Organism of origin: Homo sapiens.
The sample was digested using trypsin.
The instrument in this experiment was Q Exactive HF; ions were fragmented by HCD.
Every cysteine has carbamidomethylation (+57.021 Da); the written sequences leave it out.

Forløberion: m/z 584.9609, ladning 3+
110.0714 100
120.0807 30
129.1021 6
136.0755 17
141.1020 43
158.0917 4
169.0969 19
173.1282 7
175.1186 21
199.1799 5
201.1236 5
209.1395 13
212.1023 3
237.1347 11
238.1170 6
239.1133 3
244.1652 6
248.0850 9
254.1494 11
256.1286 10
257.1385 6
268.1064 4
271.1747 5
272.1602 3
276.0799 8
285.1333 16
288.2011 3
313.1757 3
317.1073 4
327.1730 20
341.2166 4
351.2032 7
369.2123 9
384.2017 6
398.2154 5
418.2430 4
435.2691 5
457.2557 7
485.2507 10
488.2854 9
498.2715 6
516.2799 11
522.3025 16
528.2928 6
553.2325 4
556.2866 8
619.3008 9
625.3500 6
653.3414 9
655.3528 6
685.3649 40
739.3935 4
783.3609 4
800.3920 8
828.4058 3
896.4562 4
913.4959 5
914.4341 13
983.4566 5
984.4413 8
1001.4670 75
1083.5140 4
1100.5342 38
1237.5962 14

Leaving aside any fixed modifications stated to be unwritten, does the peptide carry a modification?
Modifications to report: none.

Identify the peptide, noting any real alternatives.
PASLFHVSNDYSFIR
Estimated confidence: 99%
Not ruled out: none found

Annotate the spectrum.
mz,ion
110.0714,immonium H
1001.4670,y8
141.1020,a2
685.3649,y5
1100.5342,y9
120.0807,immonium F
175.1186,y1
327.1730,b6++
169.0969,b2
136.0755,immonium Y
285.1333,internal FH
522.3025,y4
1237.5962,y10
209.1395,internal HV-CO
914.4341,y7
516.2799,b5
237.1347,internal HV
254.1494,internal ASL-H2O
256.1286,b3
485.2507,internal SLFH
488.2854,a5
653.3414,b6
369.2123,b4
619.3008,y10++
984.4413,y8-NH3
800.3920,y6
351.2032,b4-H2O
173.1282,internal SL-CO
257.1385,internal FH-CO
498.2715,b5-H2O
238.1170,b3-H2O
384.2017,internal FHV
271.1747,y2-NH3
983.4566,y8-H2O
435.2691,y3
398.2154,internal LFH
201.1236,internal SL
1083.5140,y9-NH3
418.2430,y3-NH3
783.3609,y6-NH3
341.2166,a4
158.0917,y1-NH3
317.1073,internal SND
828.4058,y14++
272.1602,internal ASL
288.2011,y2

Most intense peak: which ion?
m/z 110.0714 is identified as immonium H, representing the immonium ion of histidine.

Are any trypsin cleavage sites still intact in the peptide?
None present.

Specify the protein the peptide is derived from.
Angiotensin-converting enzyme 2 (ACE2, Q9BYF1), residues 500 to 514.